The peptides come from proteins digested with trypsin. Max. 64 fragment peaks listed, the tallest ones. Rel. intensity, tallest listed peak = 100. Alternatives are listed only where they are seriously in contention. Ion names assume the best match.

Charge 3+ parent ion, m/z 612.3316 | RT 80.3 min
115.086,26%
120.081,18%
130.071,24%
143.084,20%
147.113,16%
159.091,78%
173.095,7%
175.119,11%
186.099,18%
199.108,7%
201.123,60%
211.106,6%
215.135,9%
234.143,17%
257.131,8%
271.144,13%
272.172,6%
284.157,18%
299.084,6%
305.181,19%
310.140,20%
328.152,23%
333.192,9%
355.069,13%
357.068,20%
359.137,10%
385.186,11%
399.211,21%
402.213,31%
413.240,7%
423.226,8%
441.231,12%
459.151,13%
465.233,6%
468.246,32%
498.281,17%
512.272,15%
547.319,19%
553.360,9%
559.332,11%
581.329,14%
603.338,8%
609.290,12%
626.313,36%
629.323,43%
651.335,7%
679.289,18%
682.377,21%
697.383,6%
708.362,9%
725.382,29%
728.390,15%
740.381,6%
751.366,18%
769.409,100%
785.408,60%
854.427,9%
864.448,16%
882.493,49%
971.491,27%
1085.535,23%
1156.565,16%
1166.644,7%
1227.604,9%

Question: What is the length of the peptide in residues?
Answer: Its length is 17 residues.

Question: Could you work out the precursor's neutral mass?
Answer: Taking the proton mass 1.00728 off the m/z and then multiplying by 3 gives 1833.973 Da.

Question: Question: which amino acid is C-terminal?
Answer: K, that is, lysine.

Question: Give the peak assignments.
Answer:
y1+	147.113
y2+	234.143
y3+	305.181
y4+	468.246
y5+	581.329
y6+	682.377
y7+	769.409
y8+	882.493
y11+	1166.644
b7+	740.381
b8+	854.427
b2-H2O+	211.106
b6-H2O+	651.335
a2+	201.123
PET-H2O internal	310.140
PET internal	328.152
PETI internal	441.231
STLY internal	465.233
PETIA internal	512.272
PETIAN internal	626.313

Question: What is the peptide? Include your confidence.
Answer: EVPETIANVISTLYASK 0.99
Looks chimeric with: AANDSFAANWGVMVSHR [z=3] - y1+ 175.119, y3+ 399.211, y4+ 498.281, y6+ 728.390, y7+ 785.408, y8+ 971.491, y9+ 1085.535, y10+ 1156.565, y11+ 1227.604